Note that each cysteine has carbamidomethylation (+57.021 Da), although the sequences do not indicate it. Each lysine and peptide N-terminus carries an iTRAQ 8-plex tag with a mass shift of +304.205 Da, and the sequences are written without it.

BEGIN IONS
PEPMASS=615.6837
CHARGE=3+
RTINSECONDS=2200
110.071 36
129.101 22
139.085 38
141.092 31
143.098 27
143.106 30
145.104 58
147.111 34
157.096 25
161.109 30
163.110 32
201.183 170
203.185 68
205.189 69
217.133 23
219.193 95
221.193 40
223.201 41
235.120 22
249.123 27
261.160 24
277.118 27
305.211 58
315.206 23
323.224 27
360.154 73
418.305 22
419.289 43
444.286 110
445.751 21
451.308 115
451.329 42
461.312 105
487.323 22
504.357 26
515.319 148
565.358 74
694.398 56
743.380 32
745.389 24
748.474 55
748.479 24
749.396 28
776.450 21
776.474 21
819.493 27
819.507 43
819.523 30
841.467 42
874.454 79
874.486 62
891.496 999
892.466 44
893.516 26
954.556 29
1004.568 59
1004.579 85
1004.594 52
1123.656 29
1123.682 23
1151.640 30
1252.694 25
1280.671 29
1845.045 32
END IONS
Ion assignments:
565.358: y2 +NK
694.398: y3 +E
841.467: y4 +F
954.556: y5 +L
461.312: b1 +R
315.206: b3^2+ +AP
776.474: b4 +F
891.496: b5 +D
1004.579: b6 +L
1151.640: b7 +F
1280.671: b8 +E
515.319: b2-17
874.486: b5-17
504.357: a2
748.474: a4
1123.656: a7
1252.694: a8
1845.045: precursor
249.123: internal FE-28
261.160: internal LF
277.118: internal FE
360.154: internal PFD
305.211: intact tag
Possible identities: {"RAPFDLFENK": "99%"}
PTMs: only the fixed ones | Molecular formula: C71[13C]14H133N21[15N]2O22 | Calculated monoisotopic mass: 1844.0406 Da | Mass error: -6.1 ppm | Protein match: Histidine kinase/HSP90-like ATPase domain-containing protein (HSP90AB1, A0ABI7XV76) | Location: 322-331 | Protein's organism: Felis catus

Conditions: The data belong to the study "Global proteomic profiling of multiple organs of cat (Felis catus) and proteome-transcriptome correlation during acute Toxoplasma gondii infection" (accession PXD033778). The sample originates from Felis catus. Sample details: time: 7 days post-infection. Digestion enzyme: trypsin. Acquisition instrument: TripleTOF 5600.